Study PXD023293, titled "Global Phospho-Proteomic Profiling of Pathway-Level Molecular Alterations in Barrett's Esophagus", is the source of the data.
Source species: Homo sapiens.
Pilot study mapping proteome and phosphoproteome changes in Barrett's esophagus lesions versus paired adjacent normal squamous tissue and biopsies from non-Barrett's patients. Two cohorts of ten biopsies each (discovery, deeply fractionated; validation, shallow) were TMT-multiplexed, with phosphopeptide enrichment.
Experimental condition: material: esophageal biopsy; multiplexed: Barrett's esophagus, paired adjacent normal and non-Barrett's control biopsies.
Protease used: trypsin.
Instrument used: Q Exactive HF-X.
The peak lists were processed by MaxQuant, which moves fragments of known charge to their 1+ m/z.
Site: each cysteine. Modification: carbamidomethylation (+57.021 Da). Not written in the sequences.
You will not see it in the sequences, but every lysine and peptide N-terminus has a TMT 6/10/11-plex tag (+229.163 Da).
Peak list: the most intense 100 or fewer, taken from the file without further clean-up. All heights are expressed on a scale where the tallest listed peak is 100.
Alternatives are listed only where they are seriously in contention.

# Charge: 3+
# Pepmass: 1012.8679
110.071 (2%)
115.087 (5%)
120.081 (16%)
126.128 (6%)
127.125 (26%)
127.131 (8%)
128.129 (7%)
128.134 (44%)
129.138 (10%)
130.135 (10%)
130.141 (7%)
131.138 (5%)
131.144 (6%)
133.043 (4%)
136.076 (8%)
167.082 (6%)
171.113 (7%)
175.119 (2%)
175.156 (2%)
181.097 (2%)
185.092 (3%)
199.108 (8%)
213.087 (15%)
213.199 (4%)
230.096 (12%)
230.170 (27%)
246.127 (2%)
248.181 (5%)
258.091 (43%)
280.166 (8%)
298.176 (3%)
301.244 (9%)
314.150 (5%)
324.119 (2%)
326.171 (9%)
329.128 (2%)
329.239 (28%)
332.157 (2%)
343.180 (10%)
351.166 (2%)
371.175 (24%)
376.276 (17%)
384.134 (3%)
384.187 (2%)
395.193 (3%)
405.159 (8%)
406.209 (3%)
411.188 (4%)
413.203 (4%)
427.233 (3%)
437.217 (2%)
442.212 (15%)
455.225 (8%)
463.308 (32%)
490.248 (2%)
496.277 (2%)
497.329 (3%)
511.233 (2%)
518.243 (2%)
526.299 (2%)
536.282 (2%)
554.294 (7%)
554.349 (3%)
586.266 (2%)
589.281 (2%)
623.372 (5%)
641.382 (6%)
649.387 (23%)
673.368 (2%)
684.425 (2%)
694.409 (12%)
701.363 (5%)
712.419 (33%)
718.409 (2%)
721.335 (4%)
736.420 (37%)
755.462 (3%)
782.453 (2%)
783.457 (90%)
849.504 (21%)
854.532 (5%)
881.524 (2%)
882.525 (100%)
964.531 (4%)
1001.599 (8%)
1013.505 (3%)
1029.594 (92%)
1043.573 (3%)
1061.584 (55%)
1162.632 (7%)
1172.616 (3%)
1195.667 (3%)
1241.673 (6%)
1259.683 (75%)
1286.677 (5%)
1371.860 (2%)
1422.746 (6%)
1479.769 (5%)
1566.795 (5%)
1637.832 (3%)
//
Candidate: VPAGSAAVFPCIASGYPTPDISWSK, very strong, 99%
Formula: C134[13C]8H216N30[15N]2O39S
Matched intensity: 90%
Bonds covered: 22 of 24
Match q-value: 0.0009
Source protein: Basement membrane-specific heparan sulfate proteoglycan core protein (HSPG2, P98160)
Location: 3586-3610
Organism: Homo sapiens
Measured neutral mass: 3035.582 Da
Matched peaks:
ion	m/z
F immonium	120.081
reporter ion	126.128
reporter ion	127.125
reporter ion	127.131
reporter ion	128.129
reporter ion	128.134
reporter ion	129.138
reporter ion	130.135
reporter ion	130.141
reporter ion	131.138
reporter ion	131.144
C(cam) immonium	133.043
Y immonium	136.076
int AV	171.113
int PT-H2O	181.097
int PD-CO	185.092
int PT	199.108
int PD	213.087
int PC-CO	230.096
tag ion	230.170
int PC	258.091
a1	301.244
int PDI	326.171
b1	329.239
int PCI	371.175
y1	376.276
int PAGSA	384.187
int FPC	405.159
int PTPD	411.188
int PDIS	413.203
int PCIA	442.212
int PAGSAA	455.225
y2	463.308
b3	497.329
int FPCI	518.243
b4	554.349
int PCIASG	586.266
b5-H2O	623.372
b5	641.382
y3	649.387
a6	684.425
b6-H2O	694.409
b6	712.419
y4-H2O	718.409
y4	736.420
a7	755.462
b7	783.457
y5	849.504
a8	854.532
b8	882.525
y6	964.531
a9	1001.599
b9	1029.594
y7-H2O	1043.573
y7	1061.584
y8	1162.632
y9-H2O	1241.673
y9	1259.683
b11	1286.677
y10	1422.746
y11	1479.769
y12	1566.795
y13	1637.832